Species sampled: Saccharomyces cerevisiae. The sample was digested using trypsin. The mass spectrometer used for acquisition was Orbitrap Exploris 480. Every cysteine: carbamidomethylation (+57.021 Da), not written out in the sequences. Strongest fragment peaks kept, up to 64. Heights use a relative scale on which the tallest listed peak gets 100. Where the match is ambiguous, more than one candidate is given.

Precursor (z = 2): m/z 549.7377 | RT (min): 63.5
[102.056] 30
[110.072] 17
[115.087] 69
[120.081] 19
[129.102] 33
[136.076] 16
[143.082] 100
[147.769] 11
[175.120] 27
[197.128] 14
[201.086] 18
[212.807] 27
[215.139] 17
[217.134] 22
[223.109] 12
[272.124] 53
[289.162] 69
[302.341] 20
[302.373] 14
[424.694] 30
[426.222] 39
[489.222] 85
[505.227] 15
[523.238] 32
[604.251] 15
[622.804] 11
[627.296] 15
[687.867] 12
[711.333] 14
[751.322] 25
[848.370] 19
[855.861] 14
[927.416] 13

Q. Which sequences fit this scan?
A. YSPFDPCGR
Conf.: 99%

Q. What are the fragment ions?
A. {"imm. F": 120.08, "imm. Y": 136.08, "y1+": 175.12, "a2+": 223.11, "y7++": 424.69, "y4+": 489.22, "y5+": 604.25, "y6+": 751.32, "y7+": 848.37}

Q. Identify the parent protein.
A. Mitochondrial holo-[acyl-carrier-protein] synthase (PPT2, Q12036), residues 32 to 40.